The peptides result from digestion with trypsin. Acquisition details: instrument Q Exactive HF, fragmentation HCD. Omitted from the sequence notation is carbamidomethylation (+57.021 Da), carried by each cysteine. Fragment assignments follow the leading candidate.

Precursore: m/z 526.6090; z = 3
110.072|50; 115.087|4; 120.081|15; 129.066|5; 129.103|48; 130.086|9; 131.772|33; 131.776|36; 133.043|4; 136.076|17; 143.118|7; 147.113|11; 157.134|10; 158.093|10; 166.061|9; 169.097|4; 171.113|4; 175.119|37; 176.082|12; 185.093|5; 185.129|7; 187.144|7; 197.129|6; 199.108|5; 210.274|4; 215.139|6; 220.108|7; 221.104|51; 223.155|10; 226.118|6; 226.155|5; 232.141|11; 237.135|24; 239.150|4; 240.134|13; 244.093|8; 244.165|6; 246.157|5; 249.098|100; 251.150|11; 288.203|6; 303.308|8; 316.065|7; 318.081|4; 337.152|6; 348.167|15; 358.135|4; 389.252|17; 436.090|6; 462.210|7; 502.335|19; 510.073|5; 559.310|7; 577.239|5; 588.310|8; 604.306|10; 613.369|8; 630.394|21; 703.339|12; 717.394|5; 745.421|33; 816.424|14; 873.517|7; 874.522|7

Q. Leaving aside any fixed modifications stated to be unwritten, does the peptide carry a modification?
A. Yes, namely cyclisation to pyroglutamate on the N-terminus.

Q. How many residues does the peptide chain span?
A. 13 residues.

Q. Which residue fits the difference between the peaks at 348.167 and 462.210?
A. The gap comes to 114.043. The residue that fits is asparagine (N), residue mass 114.043.

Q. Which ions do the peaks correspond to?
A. 175.119 [y1+ +R], 288.203 [y2+ +L], 389.252 [y3+ +T], 502.335 [y4+ +L], 630.394 [y5+ +Q], 745.421 [y6+ +D], 873.517 [y7+ +K], 249.098 [b2+ +(-17.03)-QH], 348.167 [b3+ +V], 462.210 [b4+ +N], 577.239 [b5+ +D], 158.093 [y1-NH3+], 613.369 [y5-NH3+], 221.104 [a2+], 187.144 [int(LT-CO)], 197.129 [int(LT-H2O)], 215.139 [int(LT)], 237.135 [int(HV)], 244.093 [int(DQ)], 358.135 [int(NDQ)], 110.072 [imm H], 874.522 [y7+ 13C]

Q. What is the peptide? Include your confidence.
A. (-17.03)-QHVNDQKDQLTLR
Assignment confidence: secure, 99%

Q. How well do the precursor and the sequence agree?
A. The calculated m/z comes out at 526.6059, for an error of +6.0 ppm.

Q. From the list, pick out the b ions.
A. b2, b3, b4 and b5.

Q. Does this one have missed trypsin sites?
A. Yes, 1: after K7.